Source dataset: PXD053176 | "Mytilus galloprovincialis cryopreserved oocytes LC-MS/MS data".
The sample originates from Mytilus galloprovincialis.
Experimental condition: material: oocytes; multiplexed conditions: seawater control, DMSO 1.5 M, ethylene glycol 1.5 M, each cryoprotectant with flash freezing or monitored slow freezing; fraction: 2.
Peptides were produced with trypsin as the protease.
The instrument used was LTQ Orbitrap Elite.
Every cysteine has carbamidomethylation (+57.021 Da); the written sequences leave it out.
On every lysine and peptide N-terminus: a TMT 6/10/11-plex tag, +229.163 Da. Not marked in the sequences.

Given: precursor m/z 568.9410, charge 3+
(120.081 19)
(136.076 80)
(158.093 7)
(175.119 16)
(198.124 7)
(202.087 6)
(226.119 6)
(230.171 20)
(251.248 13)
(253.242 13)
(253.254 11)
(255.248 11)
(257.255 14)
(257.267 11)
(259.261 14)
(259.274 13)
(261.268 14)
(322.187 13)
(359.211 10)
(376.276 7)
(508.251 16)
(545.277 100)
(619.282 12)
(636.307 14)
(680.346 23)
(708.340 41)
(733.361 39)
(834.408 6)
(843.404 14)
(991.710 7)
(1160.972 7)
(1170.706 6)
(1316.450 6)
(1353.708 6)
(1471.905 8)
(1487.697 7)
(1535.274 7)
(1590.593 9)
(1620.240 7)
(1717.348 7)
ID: EADYYTPQGEFR (confident)
Monoisotopic mass: 1703.7994 Da | Mass error: +1.0 ppm | Share of listed intensity explained: 65% | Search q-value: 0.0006 | Protein's organism: Mytilus galloprovincialis | Order not fixed by the main ion series: A2-D3
Ion assignments: 175.119 -> y1, 322.187 -> y2, 226.119 -> y3 2+, 508.251 -> y4, 636.307 -> y5, 733.361 -> y6, 834.408 -> y7, 359.211 -> b1, 545.277 -> b3, 708.340 -> b4, 158.093 -> y1-NH3, 619.282 -> y5-NH3, 680.346 -> a4, 120.081 -> F immonium, 136.076 -> Y immonium, 230.171 -> intact tag